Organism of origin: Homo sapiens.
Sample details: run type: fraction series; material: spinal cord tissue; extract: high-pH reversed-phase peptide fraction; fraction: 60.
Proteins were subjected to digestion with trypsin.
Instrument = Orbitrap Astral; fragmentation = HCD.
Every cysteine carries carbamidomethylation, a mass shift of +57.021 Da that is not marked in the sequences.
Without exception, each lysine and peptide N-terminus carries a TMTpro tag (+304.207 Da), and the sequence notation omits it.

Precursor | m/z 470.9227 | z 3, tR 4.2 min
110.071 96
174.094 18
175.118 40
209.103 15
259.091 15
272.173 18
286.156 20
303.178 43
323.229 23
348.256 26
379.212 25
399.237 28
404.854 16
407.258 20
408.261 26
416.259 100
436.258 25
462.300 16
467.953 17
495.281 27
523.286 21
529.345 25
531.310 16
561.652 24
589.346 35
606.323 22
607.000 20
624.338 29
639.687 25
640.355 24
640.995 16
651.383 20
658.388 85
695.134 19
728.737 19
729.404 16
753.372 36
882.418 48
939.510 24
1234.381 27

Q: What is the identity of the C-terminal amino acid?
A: Arginine, R.

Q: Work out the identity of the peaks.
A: y1 175.118, internal EE 259.091, y2 303.178, y3-NH3 399.237, a1 408.261, y3 416.259, b1 436.258, b2 523.286, y4 529.345, b3-H2O 606.323, b3 624.338, y5 658.388, b4 753.372, b5 882.418

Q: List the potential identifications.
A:
1) MSTEEIIQR	99%

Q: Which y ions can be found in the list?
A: y1, y2, y3, y4 and y5.

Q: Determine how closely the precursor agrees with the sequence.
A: Compared with the calculated m/z (470.9242), the error amounts to -3.3 ppm.

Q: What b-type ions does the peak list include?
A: b1, b2, b3, b4 and b5.